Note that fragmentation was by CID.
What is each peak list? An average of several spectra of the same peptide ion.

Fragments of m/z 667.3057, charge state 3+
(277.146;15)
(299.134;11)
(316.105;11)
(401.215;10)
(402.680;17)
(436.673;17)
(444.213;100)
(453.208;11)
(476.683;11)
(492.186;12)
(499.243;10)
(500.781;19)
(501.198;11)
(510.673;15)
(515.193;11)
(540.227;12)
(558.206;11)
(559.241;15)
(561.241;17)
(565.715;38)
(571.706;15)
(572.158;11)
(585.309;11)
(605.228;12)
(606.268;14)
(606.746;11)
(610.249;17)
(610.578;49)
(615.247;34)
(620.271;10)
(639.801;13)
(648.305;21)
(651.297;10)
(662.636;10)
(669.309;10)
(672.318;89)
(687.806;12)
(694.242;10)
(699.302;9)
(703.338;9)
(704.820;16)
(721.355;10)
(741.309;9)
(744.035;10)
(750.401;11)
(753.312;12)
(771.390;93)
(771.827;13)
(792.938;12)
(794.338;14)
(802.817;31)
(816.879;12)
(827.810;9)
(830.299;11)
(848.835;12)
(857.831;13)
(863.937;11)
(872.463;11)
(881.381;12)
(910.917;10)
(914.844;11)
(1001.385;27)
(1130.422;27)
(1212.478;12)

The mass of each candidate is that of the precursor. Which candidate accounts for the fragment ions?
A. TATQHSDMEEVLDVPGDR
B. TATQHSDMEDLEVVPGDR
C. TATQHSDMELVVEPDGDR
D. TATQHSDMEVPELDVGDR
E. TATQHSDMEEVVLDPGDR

Option E: TATQHSDMEEVVLDPGDR.

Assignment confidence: firm, 99%
Fragment assignments:
- y4, 444.213
- y7, 771.390
- y6, 672.318
- b10++, 565.715
- b11++, 615.247
- b9, 1001.385
- b10, 1130.422
- b8++, 436.673
- y5, 559.241
- b11-NH3, 1212.478
- y12++, 687.806
- b9-H2O++, 492.186
- b9++, 501.198
- b11-NH3++, 606.746
- b7, 741.309